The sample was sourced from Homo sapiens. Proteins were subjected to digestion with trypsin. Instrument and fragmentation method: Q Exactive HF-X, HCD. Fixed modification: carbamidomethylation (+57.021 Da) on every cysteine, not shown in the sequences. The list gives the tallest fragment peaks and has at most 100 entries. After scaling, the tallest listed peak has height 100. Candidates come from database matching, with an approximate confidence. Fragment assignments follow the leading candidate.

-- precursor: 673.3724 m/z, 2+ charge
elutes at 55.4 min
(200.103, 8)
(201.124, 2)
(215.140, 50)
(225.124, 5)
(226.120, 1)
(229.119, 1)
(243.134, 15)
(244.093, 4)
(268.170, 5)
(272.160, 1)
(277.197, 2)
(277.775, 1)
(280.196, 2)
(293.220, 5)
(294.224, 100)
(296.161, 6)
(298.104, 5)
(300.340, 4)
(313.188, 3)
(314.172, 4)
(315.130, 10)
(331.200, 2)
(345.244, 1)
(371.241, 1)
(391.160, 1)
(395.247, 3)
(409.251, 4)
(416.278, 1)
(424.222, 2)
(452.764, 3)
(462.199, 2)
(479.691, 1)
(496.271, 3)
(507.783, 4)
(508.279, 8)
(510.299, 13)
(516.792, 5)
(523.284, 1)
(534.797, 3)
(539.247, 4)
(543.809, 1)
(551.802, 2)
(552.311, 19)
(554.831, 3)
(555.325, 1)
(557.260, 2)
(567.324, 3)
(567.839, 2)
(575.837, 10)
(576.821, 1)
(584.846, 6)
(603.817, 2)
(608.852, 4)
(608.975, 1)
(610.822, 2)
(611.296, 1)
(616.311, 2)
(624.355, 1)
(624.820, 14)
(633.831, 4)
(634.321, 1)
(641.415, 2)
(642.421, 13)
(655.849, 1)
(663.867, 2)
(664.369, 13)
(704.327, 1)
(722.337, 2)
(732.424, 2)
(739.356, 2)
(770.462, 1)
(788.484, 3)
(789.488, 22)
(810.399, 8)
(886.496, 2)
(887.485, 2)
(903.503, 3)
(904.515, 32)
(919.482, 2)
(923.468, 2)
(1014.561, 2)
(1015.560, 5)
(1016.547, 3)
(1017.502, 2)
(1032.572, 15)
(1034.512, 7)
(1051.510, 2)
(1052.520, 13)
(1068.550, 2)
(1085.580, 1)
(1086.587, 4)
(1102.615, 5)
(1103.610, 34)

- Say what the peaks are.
  - 294.224: y2+
- 409.251: y3+
- 510.299: y4+
- 642.421: y5+
- 789.488: y6+
- 395.247: y6++
- 904.515: y7+
- 452.764: y7++
- 1032.572: y8+
- 516.792: y8++
- 1103.610: y9+
- 552.311: y9++
- 608.852: y10++
- 243.134: b2+
- 314.172: b3+
- 557.260: b5+
- 704.327: b6+
- 1052.520: b9+
- 277.197: y2-NH3+
- 887.485: y7-NH3+
- 1014.561: y8-H2O+
- 507.783: y8-H2O++
- 508.279: y8-NH3++
- 1086.587: y9-NH3+
- 225.124: b2-H2O+
- 296.161: b3-H2O+
- 424.222: b4-H2O+
- 539.247: b5-H2O+
- 919.482: b8-H2O+
- 1034.512: b9-H2O+
- 215.140: a2+
- 664.369: prec-H2O++
- 200.103: internal AQ
- 201.124: internal DL-CO
- 229.119: internal DL
- 244.093: internal QD
- 280.196: internal FK[Label:2H(4)]
- 313.188: internal IAQ
- 315.130: internal AQD
- 391.160: internal QDF
- 462.199: internal AQDF
- 496.271: internal DFK[Label:2H(4)]T
- 523.284: internal QDFK[Label:2H(4)]

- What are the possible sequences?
  EIAQDFK[Label:2H(4)]TDLR[Label:13C(6)] (confidence 99%)